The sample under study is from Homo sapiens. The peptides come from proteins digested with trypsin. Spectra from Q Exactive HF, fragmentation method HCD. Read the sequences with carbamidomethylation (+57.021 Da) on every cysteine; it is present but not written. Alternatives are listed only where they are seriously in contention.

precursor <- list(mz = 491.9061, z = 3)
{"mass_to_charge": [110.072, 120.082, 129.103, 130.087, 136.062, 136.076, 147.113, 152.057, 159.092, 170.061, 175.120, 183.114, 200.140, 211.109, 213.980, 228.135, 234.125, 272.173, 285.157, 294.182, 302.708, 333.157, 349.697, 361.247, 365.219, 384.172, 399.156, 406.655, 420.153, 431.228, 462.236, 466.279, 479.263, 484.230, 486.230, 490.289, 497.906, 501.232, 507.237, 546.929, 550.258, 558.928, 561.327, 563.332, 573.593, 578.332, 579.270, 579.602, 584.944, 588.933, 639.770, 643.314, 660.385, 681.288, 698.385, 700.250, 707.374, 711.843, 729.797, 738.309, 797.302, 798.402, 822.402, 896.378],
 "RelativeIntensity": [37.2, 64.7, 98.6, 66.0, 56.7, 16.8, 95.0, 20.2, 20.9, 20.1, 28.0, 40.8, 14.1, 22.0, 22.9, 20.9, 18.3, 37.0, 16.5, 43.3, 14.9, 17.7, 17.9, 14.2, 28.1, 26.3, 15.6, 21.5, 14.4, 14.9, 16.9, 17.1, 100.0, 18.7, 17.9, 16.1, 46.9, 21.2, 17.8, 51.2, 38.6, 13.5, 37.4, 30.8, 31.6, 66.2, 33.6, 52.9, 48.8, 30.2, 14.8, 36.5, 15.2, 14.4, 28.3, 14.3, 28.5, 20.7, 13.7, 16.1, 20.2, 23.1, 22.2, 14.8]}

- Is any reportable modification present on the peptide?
  Yes, the following: phosphorylation on S3.

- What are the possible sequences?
  KKS(+79.97)LDDEVNAFK (confidence 99%)

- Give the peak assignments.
  147.113 [y1] | 294.182 [y2] | 365.219 [y3] | 183.114 [y3^2+] | 479.263 [y4] | 578.332 [y5] | 707.374 [y6] | 822.402 [y7] | 129.103 [b2^2+] | 384.172 [b6^2+] | 896.378 [b7] | 130.087 [y1-NH3] | 462.236 [y4-NH3] | 798.402 [b7-H3PO4] | 486.230 [precursor-NH3^3+] | 285.157 [VNA internal] | 333.157 [NAF internal] | 120.082 [imm. F]

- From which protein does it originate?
  Septin-6 (SEPTIN6, Q14141), residues 386 to 397.

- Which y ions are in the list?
  y1, y2, y3, y4, y5, y6 and y7.

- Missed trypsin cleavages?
  Number missed: 2, directly after K1 and K2.

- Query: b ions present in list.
  b2, b6 and b7.